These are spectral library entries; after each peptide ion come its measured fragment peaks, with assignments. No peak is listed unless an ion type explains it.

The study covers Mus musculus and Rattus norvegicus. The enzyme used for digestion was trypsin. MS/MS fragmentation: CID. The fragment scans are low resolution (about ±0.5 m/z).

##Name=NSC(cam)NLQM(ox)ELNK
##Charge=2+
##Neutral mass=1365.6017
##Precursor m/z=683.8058
No.          M/Z          Abund        assignment
1            650.45       100          y5
2            778.28       93           y6
3            583.28       75           y9(2+)
4            891.37       55           y7
5            626.73       51           y10(2+)
6            1005.49      51           y8
7            651.65       45           y5 13C
8            503.26       36           y4
9            589.30       29           b5
10           261.12       26           y2
11           572.17       25           b5-NH3
12           1089.43      24           b9-NH3
13           1165.57      20           y9
14           1106.44      20           b9
15           760.36       18           y6-H2O
16           362.08       16           b3
17           485.26       13           y4-H2O
18           374.17       13           y3
19           1220.68      13           b10
Estimated confidence: 99%